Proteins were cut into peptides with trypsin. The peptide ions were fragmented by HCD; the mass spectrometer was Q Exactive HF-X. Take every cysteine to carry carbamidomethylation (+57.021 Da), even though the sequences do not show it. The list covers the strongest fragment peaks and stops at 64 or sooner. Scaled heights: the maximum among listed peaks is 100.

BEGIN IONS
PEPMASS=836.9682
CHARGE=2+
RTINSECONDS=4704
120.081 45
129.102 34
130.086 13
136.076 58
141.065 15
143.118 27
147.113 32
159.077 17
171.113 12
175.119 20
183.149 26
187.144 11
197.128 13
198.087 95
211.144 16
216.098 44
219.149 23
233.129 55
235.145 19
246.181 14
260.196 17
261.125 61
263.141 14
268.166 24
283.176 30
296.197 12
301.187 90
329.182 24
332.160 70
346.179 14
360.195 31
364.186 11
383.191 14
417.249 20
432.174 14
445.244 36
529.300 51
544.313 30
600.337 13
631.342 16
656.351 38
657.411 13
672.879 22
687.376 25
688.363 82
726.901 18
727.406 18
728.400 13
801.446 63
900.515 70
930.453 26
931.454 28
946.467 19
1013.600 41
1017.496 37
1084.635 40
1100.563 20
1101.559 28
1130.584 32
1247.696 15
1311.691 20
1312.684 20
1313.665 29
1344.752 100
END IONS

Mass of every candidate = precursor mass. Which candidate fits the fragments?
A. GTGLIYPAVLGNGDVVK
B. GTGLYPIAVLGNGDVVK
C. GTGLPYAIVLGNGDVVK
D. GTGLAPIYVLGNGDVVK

Final answer: C, GTGLPYAIVLGNGDVVK.

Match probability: 0.99
Peak assignments: y1+ = 147.113 | y2+ = 246.181 | y6+ = 631.342 | y7+ = 688.363 | y8+ = 801.446 | y9+ = 900.515 | y10+ = 1013.600 | y11+ = 1084.635 | y12+ = 1247.696 | y13+ = 1344.752 | y13++ = 672.879 | b2+ = 159.077 | b3+ = 216.098 | b4+ = 329.182 | y1-H2O+ = 129.102 | y1-NH3+ = 130.086 | b2-H2O+ = 141.065 | b3-H2O+ = 198.087 | a4+ = 301.187 | int(GLP) = 268.166 | int(PYA) = 332.160 | int(LPYA) = 445.244 | int(PYAIV) = 544.313 | immonium Y = 136.076